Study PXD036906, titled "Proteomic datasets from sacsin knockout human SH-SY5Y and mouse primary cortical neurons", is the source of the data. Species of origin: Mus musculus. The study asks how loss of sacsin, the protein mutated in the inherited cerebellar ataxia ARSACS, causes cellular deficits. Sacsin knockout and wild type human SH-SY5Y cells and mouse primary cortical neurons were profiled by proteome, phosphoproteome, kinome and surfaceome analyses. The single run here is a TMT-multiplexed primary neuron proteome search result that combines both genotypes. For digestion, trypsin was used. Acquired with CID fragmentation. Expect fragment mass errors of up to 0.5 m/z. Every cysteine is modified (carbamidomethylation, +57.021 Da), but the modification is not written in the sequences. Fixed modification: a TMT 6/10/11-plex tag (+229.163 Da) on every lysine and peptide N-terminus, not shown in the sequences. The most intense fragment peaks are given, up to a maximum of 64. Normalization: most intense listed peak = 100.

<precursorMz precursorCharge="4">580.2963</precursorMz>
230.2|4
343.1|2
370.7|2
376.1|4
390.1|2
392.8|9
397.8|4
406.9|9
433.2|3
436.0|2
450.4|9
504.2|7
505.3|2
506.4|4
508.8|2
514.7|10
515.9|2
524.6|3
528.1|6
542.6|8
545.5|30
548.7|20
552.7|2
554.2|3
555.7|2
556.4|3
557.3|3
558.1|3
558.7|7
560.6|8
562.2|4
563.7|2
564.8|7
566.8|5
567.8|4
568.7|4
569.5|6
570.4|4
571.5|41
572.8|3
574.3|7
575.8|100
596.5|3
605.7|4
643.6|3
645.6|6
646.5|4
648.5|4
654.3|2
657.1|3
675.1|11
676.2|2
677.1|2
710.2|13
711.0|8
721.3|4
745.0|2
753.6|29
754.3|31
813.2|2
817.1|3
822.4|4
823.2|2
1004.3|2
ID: CPSTHSEELRDCIQK
Confidence in the match: high
Chemical formula: C90[13C]8H162N26[15N]2O32S2
Calculated monoisotopic mass: 2317.1560 Da
Explained intensity: 47%
Cleavages seen: 7 of 14
Measured neutral mass: 2317.156 Da
Residues the ladder does not order: P2-S3, E7-I13
Labelled peaks: {"376.1": "y1", "390.1": "b1", "406.9": "b5(2+)", "450.4": "b6(2+)", "504.2": "y2", "505.3": "y2 13C", "514.7": "b7(2+) or b11(3+)", "542.6": "y11-H2O(3+)", "548.7": "y11(3+)", "574.3": "b3", "575.8": "p-H2O(4+)", "675.1": "b4", "676.2": "b4 13C", "710.2": "y9(2+)", "754.3": "y10(2+)", "822.4": "y11(2+)"}